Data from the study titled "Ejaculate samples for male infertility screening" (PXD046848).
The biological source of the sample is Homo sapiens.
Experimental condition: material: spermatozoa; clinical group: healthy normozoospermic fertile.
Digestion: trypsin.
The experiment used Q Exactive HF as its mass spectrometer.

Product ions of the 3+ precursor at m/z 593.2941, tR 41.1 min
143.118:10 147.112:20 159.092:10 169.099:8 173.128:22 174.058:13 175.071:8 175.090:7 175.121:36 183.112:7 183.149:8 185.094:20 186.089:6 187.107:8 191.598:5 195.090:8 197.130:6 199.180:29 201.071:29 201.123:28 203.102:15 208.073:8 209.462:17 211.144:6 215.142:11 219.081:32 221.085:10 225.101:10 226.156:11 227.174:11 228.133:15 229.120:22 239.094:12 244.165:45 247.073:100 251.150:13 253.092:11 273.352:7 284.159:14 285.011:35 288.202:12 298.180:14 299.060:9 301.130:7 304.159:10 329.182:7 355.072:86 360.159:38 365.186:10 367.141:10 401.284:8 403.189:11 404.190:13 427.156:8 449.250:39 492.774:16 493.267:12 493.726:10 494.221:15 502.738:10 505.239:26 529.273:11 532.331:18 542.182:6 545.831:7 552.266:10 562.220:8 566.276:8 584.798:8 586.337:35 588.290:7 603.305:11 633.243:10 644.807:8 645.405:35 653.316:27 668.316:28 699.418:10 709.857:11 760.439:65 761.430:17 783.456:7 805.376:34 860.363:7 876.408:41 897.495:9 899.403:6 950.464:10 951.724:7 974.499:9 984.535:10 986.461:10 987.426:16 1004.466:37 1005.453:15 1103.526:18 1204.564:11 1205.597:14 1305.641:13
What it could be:
* MDLLTTVQAHYTC[+57.0215]PK 0.99
Modified residues: carbamidomethylation on C13
Calculated monoisotopic mass: 1776.8539 Da
Backbone bonds with an ion: 13 of 14
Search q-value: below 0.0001
From protein: Stabilizer of axonemal microtubules 1 (SAXO1, Q8IYX7)
Taxon: Homo sapiens
Order not fixed by the main ion series: M1-D2
Assignments:
147.11 → y1
244.17 → y2
404.19 → y3
505.24 → y4
668.32 → y5
805.38 → y6
403.19 → y6²⁺
876.41 → y7
1004.47 → y8
502.74 → y8²⁺
1103.53 → y9
552.27 → y9²⁺
1204.56 → y10
1305.64 → y11
653.32 → y11²⁺
709.86 → y12²⁺
247.07 → b2
360.16 → b3
226.16 → y2-H2O
986.46 → y8-H2O
987.43 → y8-NH3
493.73 → y8-H2O²⁺
494.22 → y8-NH3²⁺
644.81 → y11-NH3²⁺
219.08 → a2
329.18 → internal TVQ